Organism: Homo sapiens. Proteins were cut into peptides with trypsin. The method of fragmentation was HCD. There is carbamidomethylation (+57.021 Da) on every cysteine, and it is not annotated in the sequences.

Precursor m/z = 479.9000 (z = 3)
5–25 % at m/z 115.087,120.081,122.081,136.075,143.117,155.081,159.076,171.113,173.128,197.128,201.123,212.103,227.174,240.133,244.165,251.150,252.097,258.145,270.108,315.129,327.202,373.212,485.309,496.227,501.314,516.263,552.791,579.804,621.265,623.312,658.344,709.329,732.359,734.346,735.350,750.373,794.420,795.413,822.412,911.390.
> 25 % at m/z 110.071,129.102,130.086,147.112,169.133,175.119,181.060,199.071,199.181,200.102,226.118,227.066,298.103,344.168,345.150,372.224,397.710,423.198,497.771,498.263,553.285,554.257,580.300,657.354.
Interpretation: Q(+0.98)DAQSLHGDIPQK
Confidence in the match: low
Not ruled out: QDAQ(+0.98)SLHGDIPQK (low); QDAQSLHGDIPQK isolated at M+1 (very low)
From protein: Nucleolar RNA helicase 2 (DDX21, Q9NR30); Location: 462-474; Measured neutral mass: 1436.678 Da
Peaks accounted for (best match): 147.112 -> y1, 372.224 -> y3, 485.309 -> y4, 657.354 -> y6, 794.420 -> y7, 397.710 -> y7 2+, 497.771 -> y9 2+, 129.102 -> y1-H2O, 130.086 -> y1-NH3, 258.145 -> y2-NH3, 552.791 -> y10-H2O 2+, 553.285 -> y10-NH3 2+, 227.066 -> b2-H2O, 298.103 -> b3-H2O, 315.129 -> int DAQ, 423.198 -> int LHGD, 110.071 -> Imm-H